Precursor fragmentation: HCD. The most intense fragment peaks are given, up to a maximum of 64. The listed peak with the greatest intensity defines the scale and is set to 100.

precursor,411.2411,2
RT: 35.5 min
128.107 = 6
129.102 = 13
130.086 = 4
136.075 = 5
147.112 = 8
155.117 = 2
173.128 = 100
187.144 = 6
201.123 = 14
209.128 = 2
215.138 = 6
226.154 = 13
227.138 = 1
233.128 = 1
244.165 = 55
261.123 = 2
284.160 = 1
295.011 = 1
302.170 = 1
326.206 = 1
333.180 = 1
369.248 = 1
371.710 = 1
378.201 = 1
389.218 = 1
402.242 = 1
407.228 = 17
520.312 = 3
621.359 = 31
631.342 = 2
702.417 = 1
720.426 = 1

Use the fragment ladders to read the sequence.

Neutral precursor mass: 820.468 Da, from m/z 411.2411 at charge 2+.

The y ions, taken from the C-terminus, build up from water plus a proton (19.018):
y1 147.112: +128.094 = K
y2 244.165: +97.053 = P
y3 407.228: +163.063 = Y
y4 520.312: +113.084 = L/I
y5 621.359: +101.047 = T
y6 720.426: +99.067 = V
The gap from the last y ion to the whole peptide (MH+) is 101.05, which corresponds to T

b series, reading in from the N-terminus, initial value a proton (1.007):
b2 201.123: +200.116 = maybe L/I + S, or T + V; order not shown
b3 302.170: +101.047 = T

Peptide match TVTLYPK; calc. mass 820.469 Da. The masses do not tell L from I, so that choice is not read from the ladders.

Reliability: 99%
Fragment assignments: y1 147.112, y2 244.165, y3 407.228, y4 520.312, y5 621.359, y6 720.426, b2 201.123, b3 302.170, y1-H2O 129.102, y1-NH3 130.086, y2-H2O 226.154, y2-NH3 227.138, y3-H2O 389.218, y6-H2O 702.417, b3-H2O 284.160, a2 173.128, TL-CO internal 187.144, TL internal 215.138, YP-CO internal 233.128, YP internal 261.123, TLY internal 378.201, imm(Y) 136.075